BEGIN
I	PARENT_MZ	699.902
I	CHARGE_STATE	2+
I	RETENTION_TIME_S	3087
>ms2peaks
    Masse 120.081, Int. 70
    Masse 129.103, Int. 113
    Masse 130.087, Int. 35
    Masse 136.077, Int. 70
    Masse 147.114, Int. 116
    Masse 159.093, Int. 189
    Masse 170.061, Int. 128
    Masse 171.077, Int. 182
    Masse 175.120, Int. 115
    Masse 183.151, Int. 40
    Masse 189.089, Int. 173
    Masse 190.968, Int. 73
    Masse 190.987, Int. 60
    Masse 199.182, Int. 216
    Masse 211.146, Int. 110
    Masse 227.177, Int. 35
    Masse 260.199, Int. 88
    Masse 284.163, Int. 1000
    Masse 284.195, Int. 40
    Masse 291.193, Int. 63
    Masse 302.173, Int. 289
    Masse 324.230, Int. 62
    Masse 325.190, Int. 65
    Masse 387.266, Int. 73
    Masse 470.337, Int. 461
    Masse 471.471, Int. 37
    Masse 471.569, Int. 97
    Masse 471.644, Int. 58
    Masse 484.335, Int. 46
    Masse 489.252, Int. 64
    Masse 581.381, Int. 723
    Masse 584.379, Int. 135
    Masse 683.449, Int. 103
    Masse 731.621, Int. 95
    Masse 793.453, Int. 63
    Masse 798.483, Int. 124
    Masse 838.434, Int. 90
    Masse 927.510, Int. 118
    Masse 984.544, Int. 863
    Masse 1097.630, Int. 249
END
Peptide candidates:
1) STLIGEDVNPLIK, very high, 99%
Modified residues: none
Monoisotopic mass: 1397.7766 Da
Backbone bonds with an ion: 9 of 12
From protein: DNA mismatch repair protein Msh3 (MSH3, P20585)
Location: 337-349
Protein's organism: Homo sapiens
Precursor neutral mass: 1397.789 Da
Order not shown by the fragments: S1-T2, G5-E6, P10-L11
Peak identities:
- b3-H2O, 284.163
- y9, 984.544
- y4, 470.337
- b3, 302.173
- y10, 1097.630
- LI-CO internal, 199.182
- b2-H2O, 171.077
- b2, 189.089
- y5, 584.379
- y7, 798.483
- y1, 147.114
- y1-H2O, 129.103
- PL internal, 211.146
- y6, 683.449
- y2, 260.199
- NPL internal, 325.190
- PLI internal, 324.230
- PL-CO internal, 183.151
- y1-NH3, 130.087
- LI internal, 227.177

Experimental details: The sample was prepared from Homo sapiens. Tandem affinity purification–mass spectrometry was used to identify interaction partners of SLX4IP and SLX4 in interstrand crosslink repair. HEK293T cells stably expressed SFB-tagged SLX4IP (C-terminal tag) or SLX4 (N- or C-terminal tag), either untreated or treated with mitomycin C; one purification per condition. Experimental condition: strain: HEK293T; material: cells; treatment: mitomycin C; dose: 100 ng/ml; time: 24 h; extract: tandem affinity purification (streptavidin and S-protein beads). Protein cleavage by trypsin. Which instrument and fragmentation? Q Exactive and HCD.